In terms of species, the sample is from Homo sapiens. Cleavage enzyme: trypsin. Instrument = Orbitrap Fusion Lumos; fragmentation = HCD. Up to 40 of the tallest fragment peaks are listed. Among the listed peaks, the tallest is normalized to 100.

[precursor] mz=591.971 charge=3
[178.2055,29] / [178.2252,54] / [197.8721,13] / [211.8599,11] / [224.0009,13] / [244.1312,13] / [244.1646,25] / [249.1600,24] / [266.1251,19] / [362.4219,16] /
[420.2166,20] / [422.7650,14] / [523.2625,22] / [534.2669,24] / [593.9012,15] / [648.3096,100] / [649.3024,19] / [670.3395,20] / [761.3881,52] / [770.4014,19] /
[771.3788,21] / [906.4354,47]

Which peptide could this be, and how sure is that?
1. HQSVAFTK[+114.0429]LNNASSR [99%]

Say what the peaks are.
266.1251 b2; 420.2166 y4; 523.2625 b5; 534.2669 y5; 648.3096 y6; 670.3395 b6; 761.3881 y7; 771.3788 b7

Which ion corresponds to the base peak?
m/z 648.3096: y6, the last 6 residues (NNASSR), charge 1+.

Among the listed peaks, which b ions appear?
b2, b5, b6 and b7.